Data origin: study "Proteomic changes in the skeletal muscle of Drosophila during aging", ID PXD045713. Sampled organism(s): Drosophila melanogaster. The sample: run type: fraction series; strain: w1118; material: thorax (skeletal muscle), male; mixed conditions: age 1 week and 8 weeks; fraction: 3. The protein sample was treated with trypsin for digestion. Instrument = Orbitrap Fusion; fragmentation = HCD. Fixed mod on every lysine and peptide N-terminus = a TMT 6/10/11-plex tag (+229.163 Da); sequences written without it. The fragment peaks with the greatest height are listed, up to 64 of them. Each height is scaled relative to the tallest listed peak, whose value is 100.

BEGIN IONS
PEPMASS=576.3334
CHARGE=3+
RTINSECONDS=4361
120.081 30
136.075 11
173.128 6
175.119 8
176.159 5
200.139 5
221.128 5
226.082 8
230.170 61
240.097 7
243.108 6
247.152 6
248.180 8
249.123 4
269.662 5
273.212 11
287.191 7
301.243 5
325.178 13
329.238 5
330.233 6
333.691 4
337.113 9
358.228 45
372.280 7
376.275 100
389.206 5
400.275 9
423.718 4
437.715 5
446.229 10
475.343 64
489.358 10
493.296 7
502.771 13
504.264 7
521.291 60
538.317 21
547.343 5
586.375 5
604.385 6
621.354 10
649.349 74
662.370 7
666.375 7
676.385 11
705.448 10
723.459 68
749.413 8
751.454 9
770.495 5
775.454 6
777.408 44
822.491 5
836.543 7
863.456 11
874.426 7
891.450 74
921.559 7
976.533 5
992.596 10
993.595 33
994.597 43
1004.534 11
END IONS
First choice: QYQQNLFTVK
Probability: 0.99
Precursor mass error: -2.1 ppm | Species: Drosophila melanogaster
Matched peaks:
mz,ion
376.275,y1
649.349,b3
891.450,b5
723.459,y4
475.343,y2
230.170,intact tag
521.291,b2
358.228,b1
777.408,b4
120.081,immonium F
1004.534,b6
863.456,a5
136.075,immonium Y
676.385,y9-H2O 2+
705.448,y4-H2O
621.354,a3
749.413,a4
504.264,b2-NH3
493.296,a2
874.426,b5-NH3
836.543,y5
243.108,QN internal
330.233,a1
976.533,a6
221.128,FT-CO internal
249.123,FT internal